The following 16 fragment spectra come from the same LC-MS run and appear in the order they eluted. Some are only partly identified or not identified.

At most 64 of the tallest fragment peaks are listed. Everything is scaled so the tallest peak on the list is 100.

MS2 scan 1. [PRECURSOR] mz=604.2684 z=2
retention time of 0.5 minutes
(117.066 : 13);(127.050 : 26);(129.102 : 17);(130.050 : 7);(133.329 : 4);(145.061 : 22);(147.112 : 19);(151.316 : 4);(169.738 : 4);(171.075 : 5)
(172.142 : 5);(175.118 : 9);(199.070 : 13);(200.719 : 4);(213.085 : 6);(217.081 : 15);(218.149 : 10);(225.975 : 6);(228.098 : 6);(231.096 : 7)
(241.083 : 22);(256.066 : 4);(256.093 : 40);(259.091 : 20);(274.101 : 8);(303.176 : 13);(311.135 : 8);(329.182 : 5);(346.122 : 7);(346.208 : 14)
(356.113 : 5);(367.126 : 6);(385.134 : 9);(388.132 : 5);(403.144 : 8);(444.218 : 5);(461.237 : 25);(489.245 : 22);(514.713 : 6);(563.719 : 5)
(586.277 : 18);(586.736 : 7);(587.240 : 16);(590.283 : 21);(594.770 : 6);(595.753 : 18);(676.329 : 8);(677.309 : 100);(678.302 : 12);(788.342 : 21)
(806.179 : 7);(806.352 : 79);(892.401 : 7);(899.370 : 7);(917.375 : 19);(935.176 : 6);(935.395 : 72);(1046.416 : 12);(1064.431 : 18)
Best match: no peptide assigned
Neutral mass: 1206.522 Da
Several fragments fit a peptide of similar m/z: GSEEESEDQAK (2+, m/z 604.75): b2 145.061, y1 147.112, y2 218.149, b3 274.101, y3 346.208, b4 403.144, y4 461.237, y6 677.309, y7 806.352, y8 935.395, y9 1064.431

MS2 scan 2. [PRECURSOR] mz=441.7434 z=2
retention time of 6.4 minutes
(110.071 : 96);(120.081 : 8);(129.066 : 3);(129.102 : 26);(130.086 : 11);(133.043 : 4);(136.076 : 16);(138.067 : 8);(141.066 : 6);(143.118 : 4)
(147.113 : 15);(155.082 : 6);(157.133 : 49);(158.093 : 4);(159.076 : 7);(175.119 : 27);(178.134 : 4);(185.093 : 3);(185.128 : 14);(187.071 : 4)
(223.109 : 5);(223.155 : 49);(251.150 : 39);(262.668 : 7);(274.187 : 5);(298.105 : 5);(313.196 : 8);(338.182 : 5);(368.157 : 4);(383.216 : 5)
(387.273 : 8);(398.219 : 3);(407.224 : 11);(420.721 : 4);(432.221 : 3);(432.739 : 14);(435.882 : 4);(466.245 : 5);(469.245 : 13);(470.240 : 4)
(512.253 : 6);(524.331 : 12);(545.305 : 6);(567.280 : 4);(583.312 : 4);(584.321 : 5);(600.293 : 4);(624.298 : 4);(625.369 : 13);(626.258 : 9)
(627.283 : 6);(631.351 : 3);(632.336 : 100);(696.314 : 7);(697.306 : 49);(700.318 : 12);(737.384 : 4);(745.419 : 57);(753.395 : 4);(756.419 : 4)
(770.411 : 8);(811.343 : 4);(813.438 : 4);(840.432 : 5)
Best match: HLSLQER (75%) or something else (25%)
Neutral mass: 881.472 Da
Identified fragments:
m/z 110.071: imm(H)
m/z 158.093: y1-NH3
m/z 175.119: y1
m/z 223.155: a2
m/z 251.150: b2
m/z 338.182: b3
m/z 432.221: y3
m/z 432.739: p-H2O++
m/z 545.305: y4
m/z 632.336: y5
m/z 745.419: y6
Apparently also in the isolation window: AGMTHIVR (2+, m/z 442.74): b2 129.066, y2 274.187, y3 387.273, y4 524.331, y6 756.419, y7 813.438

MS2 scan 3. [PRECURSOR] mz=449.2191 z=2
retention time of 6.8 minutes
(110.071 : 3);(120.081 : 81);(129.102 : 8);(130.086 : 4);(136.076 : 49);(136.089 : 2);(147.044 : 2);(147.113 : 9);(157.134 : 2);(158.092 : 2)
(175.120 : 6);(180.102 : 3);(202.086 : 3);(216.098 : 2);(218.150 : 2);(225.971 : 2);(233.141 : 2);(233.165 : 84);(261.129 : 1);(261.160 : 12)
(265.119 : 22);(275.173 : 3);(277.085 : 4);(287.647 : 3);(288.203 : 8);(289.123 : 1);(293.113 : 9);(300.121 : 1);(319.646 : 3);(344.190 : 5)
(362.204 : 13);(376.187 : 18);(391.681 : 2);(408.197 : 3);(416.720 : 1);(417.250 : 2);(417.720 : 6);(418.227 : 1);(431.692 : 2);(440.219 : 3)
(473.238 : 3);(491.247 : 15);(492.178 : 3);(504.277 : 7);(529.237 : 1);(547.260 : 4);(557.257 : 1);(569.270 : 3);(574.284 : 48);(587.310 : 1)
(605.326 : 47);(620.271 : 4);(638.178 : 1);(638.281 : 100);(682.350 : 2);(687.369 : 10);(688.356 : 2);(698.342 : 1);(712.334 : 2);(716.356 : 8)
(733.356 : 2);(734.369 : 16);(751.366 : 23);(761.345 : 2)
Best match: YETSEIR (98%)
Intensity explained: 26%
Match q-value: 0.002
Neutral mass: 896.424 Da
Identified fragments:
m/z 136.076: imm(Y)
m/z 158.092: y1-NH3
m/z 175.120: y1
m/z 265.119: a2
m/z 288.203: y2
m/z 293.113: b2
m/z 417.250: y3
m/z 440.219: p-H2O++
m/z 504.277: y4
m/z 587.310: y5-H2O
m/z 605.326: y5
m/z 716.356: y6-H2O
m/z 734.369: y6
Apparently also in the isolation window: FIM(ox)ESGAK (2+, m/z 449.72): y1 147.113, y2 218.150, b2 261.160, y3 275.173, y4 362.204, b3 408.197, y5 491.247, y6 638.281, y7 751.366

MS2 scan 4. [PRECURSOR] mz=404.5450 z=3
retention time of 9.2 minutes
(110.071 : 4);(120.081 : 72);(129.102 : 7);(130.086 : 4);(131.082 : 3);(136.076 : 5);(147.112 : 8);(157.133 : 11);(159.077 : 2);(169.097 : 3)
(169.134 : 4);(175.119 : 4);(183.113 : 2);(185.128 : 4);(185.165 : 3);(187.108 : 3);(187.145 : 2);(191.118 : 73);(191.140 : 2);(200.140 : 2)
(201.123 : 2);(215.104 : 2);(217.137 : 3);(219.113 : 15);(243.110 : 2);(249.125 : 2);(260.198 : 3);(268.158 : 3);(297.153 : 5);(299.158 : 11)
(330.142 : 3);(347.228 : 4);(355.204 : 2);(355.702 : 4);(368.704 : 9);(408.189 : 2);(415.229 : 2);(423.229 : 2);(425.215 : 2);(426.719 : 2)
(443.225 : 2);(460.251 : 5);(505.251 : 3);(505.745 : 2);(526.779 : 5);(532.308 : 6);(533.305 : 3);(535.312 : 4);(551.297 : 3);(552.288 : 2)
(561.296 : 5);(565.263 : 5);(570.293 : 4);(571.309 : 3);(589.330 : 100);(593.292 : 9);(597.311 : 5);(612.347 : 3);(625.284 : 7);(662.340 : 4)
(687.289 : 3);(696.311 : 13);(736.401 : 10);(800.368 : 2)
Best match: ALQVINEHC(cam)K (35%) or something else (65%)
Neutral mass: 1210.613 Da
Identified fragments:
m/z 110.071: imm(H)
m/z 129.102: y1-H2O
m/z 130.086: y1-NH3
m/z 147.112: y1
m/z 157.133: a2
m/z 185.128: b2
m/z 505.251: y8-H2O++
m/z 505.745: y8-NH3++
m/z 687.289: y5
m/z 800.368: y6
Apparently also in the isolation window: AFGGQSLK (2+, m/z 404.22): b2 219.113, y2 260.198, y3 347.228, y5 532.308, y6 589.330, y7 736.401

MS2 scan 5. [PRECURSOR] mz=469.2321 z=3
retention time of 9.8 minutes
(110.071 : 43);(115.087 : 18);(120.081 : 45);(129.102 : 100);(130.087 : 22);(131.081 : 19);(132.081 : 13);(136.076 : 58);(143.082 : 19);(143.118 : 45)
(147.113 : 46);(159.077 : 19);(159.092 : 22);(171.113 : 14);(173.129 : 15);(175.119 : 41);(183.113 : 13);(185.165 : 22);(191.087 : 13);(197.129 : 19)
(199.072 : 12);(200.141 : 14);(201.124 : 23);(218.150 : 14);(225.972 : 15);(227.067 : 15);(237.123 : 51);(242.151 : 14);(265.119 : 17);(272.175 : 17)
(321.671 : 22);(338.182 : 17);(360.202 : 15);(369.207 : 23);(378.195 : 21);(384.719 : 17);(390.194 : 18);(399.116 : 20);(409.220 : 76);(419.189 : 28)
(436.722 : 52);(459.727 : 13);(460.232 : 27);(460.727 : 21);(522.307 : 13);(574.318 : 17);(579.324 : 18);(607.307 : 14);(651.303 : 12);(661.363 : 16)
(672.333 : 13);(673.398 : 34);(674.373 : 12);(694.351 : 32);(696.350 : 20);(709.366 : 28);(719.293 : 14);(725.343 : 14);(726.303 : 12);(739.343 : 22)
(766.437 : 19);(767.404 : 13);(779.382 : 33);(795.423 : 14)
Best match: MLDGDVTDIVEAK (25%) or GVNLQDPDAHSPR (10%) or something else (65%)
Another sequence also explains some of the peaks.
Neutral mass: 1404.674 Da
Identified fragments, assuming the first:
m/z 129.102: y1-H2O
m/z 130.087: y1-NH3
m/z 147.113: y1
m/z 200.141: y2-H2O
m/z 201.124: y2-NH3
m/z 218.150: y2
m/z 674.373: y6
Apparently also in the isolation window: EDDGIAYR (2+, m/z 469.71): y1 175.119, y2 338.182, y3 409.220, y4 522.307, y5 579.324, y6 694.351

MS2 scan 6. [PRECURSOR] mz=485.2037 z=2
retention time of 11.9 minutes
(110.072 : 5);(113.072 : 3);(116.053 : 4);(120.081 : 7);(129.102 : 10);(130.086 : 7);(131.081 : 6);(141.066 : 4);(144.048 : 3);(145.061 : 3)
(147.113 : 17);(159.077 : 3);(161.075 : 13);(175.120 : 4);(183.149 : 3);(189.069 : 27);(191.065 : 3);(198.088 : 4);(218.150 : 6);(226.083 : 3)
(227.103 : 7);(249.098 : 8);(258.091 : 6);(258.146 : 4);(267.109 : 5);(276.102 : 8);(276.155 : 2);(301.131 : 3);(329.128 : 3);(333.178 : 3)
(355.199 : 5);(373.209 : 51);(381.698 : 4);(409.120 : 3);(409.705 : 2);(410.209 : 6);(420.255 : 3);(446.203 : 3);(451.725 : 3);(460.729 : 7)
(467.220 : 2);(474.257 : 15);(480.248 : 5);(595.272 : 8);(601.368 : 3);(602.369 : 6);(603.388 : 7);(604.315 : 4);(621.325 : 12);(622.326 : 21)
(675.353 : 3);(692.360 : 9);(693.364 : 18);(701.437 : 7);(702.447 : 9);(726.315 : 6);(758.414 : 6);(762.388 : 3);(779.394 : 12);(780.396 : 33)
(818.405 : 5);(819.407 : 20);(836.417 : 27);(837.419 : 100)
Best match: ENMDFDAK (90%)
Intensity explained: 11%
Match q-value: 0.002
Neutral mass: 968.393 Da
Identified fragments:
m/z 120.081: imm(F)
m/z 129.102: y1-H2O
m/z 130.086: y1-NH3
m/z 147.113: y1
m/z 218.150: y2
m/z 226.083: b2-H2O
m/z 333.178: y3
m/z 480.248: y4
m/z 595.272: y5
m/z 726.315: y6
Apparently also in the isolation window: MGSAFTPEK (2+, m/z 484.23): b2 189.069, b3 276.102, y2 276.155, y3 373.209, y4 474.257, y5 621.325, y6 692.360, y7 779.394, y8 836.417

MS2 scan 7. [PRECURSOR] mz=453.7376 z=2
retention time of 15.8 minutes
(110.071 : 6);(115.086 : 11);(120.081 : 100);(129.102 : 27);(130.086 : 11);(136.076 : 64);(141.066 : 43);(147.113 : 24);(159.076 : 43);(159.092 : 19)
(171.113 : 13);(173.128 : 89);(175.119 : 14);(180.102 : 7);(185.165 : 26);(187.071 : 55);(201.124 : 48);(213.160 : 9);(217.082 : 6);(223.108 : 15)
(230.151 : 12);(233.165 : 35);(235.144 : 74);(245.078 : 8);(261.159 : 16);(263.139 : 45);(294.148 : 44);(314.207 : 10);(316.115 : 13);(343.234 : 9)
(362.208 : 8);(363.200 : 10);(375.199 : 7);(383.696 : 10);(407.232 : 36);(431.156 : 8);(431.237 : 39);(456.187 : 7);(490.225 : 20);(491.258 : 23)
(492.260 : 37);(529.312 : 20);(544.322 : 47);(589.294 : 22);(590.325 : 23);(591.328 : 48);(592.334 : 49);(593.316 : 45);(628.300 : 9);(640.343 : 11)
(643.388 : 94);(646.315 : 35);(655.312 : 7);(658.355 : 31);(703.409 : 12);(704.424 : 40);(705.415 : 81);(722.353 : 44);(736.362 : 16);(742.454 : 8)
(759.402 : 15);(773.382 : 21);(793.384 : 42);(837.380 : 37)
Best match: LGFVDNNK (99%)
Intensity explained: 18%
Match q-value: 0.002
Neutral mass: 905.461 Da
Identified fragments:
m/z 120.081: imm(F)
m/z 129.102: y1-H2O
m/z 130.086: y1-NH3
m/z 147.113: y1
m/z 171.113: b2
m/z 261.159: y2
m/z 375.199: y3
m/z 490.225: y4
m/z 589.294: y5
m/z 646.315: b6
m/z 736.362: y6
m/z 793.384: y7
Apparently also in the isolation window: SLLVQTSR (2+, m/z 452.27): y1 175.119, b2 201.124, b3 314.207, y3 363.200, y4 491.258, y5 590.325, y6 703.409

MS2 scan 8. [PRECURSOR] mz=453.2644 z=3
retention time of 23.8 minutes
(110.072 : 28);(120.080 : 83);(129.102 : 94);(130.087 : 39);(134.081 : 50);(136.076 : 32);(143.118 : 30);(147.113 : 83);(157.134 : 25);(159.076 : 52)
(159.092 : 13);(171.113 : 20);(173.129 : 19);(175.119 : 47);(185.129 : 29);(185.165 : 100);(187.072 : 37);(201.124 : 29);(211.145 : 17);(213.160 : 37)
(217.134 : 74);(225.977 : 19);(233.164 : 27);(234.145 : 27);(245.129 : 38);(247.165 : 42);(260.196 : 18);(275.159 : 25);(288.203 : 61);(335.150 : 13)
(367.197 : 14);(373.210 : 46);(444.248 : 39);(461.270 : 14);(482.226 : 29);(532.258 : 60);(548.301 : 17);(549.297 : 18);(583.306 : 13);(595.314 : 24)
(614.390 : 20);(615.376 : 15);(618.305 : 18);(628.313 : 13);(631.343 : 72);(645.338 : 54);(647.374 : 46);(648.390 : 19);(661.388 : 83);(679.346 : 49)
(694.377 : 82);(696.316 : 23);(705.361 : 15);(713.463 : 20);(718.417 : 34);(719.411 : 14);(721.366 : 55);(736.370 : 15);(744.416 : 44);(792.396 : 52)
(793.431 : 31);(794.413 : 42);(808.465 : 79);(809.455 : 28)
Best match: no peptide assigned
Neutral mass: 1356.771 Da

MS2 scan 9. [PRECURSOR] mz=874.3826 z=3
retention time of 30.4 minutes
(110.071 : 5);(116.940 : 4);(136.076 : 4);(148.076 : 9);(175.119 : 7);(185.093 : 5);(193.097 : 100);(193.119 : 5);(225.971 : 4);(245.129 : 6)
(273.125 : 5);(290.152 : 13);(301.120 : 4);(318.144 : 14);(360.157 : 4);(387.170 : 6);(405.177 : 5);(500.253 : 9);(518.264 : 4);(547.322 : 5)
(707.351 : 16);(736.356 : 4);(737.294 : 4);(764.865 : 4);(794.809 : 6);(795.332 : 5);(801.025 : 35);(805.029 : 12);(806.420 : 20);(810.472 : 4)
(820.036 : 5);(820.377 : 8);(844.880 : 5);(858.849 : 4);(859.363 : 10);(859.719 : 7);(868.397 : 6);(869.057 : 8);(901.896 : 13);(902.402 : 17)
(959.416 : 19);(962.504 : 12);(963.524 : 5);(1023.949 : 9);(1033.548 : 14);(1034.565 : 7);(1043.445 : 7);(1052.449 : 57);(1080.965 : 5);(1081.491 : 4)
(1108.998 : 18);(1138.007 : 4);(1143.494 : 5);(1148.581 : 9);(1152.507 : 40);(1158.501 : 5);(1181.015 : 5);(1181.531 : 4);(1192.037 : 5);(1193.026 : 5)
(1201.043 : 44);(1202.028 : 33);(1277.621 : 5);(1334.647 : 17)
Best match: no peptide assigned
Neutral mass: 2620.126 Da

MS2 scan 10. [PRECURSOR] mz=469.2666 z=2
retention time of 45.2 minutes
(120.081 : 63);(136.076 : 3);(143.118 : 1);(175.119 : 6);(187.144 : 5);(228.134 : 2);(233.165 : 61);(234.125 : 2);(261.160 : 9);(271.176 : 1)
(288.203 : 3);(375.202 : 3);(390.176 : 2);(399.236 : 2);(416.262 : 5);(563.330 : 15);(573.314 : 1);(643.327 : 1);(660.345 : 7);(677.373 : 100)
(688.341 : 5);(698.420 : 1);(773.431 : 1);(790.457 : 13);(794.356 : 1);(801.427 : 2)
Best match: FINFQLR (95%)
Intensity explained: 93%
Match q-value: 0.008
Neutral mass: 936.519 Da
Identified fragments:
m/z 120.081: imm(F)
m/z 175.119: y1
m/z 228.134: int. IN
m/z 233.165: a2
m/z 261.160: b2
m/z 271.176: y2-NH3
m/z 288.203: y2
m/z 375.202: b3
m/z 390.176: int. NFQ
m/z 399.236: y3-NH3
m/z 416.262: y3
m/z 563.330: y4
m/z 660.345: y5-NH3
m/z 677.373: y5
m/z 773.431: y6-NH3
m/z 790.457: y6

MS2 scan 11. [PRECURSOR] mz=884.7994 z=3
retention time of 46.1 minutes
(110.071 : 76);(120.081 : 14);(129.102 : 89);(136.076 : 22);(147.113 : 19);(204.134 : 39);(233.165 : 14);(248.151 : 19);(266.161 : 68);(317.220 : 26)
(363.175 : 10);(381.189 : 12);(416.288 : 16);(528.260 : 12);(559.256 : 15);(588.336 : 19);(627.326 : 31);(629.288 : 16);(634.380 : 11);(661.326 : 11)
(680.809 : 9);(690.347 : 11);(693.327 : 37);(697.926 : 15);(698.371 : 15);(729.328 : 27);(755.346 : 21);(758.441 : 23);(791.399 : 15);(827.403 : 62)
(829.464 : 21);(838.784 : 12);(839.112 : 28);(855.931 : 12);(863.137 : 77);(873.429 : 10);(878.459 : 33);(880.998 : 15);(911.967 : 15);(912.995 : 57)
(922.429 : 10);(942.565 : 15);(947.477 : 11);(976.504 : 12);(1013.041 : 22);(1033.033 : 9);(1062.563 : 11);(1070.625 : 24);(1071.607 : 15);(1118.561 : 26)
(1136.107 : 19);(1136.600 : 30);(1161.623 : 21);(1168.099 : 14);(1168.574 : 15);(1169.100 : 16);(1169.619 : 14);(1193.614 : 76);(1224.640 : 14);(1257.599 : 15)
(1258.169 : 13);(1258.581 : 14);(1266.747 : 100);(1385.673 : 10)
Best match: no reliable match
Neutral mass: 2651.376 Da

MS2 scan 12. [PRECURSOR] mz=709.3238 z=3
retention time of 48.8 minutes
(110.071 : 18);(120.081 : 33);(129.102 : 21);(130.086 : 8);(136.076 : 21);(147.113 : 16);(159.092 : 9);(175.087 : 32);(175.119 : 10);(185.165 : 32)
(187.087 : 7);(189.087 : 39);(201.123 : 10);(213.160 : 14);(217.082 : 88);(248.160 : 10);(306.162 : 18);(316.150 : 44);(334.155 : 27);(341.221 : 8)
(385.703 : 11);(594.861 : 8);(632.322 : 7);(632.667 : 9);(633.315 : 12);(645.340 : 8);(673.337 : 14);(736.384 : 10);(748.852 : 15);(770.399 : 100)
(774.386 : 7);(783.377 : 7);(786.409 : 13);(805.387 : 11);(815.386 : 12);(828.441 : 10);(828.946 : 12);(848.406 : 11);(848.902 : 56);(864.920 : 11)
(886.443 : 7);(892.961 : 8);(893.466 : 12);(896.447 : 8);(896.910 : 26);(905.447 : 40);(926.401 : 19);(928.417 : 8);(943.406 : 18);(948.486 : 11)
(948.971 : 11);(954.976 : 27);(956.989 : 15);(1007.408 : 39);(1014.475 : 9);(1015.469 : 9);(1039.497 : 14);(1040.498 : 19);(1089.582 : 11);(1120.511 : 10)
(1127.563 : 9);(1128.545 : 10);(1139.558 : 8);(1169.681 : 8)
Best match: no reliable match
Neutral mass: 2124.950 Da

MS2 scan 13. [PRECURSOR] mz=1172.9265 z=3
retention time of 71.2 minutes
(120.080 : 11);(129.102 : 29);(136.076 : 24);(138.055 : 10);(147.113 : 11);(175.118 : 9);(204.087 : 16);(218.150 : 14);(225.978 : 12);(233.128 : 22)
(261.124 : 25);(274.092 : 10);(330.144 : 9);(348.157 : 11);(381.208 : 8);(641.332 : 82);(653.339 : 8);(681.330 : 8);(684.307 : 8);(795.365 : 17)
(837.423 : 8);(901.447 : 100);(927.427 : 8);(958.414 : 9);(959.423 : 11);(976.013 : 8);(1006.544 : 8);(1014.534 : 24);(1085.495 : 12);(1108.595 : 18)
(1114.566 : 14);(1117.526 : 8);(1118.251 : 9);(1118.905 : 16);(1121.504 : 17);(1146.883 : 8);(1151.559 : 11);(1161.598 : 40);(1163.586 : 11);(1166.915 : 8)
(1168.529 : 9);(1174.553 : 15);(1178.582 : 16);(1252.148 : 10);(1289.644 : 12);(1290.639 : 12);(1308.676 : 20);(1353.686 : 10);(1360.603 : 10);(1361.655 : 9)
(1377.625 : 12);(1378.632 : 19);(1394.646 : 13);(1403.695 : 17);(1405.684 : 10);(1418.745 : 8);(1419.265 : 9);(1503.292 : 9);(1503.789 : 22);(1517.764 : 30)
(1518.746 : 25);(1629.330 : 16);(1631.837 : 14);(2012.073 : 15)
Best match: unknown
Neutral mass: 3515.758 Da

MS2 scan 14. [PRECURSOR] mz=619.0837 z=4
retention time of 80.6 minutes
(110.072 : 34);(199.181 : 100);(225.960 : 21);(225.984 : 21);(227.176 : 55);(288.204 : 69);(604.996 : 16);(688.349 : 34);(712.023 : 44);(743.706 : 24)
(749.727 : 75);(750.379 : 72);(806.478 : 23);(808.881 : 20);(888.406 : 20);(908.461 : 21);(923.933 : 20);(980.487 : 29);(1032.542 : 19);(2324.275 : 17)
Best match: none found
Neutral mass: 2472.306 Da

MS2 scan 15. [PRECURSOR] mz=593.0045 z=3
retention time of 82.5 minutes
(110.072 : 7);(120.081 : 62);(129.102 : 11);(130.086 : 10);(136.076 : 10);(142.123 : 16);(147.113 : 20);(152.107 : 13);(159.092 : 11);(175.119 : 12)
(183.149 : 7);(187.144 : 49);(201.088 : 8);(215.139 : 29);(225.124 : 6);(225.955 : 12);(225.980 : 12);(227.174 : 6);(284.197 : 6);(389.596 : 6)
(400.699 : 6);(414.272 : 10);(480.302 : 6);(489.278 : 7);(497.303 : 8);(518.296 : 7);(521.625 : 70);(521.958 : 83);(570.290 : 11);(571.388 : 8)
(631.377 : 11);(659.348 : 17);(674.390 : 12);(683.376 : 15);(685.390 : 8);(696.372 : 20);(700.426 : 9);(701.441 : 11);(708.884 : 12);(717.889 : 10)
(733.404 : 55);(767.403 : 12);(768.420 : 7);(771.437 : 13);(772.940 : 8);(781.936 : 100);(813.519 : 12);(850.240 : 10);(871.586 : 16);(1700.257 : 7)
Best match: no peptide assigned
Neutral mass: 1775.992 Da

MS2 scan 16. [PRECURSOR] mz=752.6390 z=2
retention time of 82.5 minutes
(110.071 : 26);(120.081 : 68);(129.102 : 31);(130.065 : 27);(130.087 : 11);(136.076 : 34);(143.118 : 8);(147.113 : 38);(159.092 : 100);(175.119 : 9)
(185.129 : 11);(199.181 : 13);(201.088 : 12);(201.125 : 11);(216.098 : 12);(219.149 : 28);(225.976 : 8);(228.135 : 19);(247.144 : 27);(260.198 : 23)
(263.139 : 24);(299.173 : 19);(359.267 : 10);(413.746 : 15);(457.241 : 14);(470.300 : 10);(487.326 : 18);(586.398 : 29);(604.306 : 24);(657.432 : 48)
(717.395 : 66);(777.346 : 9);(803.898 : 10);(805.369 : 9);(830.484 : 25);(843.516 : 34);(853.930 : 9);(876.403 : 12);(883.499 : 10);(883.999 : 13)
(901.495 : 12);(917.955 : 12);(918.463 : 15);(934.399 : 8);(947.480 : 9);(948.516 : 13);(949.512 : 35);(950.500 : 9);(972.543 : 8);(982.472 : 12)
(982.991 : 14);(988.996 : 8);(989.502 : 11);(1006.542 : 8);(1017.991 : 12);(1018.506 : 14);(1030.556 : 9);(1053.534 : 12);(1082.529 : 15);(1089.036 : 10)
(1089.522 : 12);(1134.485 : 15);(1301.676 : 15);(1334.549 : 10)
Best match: no reliable match
Neutral mass: 1503.263 Da

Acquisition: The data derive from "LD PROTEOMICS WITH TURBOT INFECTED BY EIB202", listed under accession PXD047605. The sample analysed here came from Scophthalmus maximus. Recorded for this sample: material: liver lipid droplets; time: 48 hours post-injection; treatment: PBS injection (control). Proteins were proteolysed with trypsin. Acquisition: HCD on Q Exactive HF.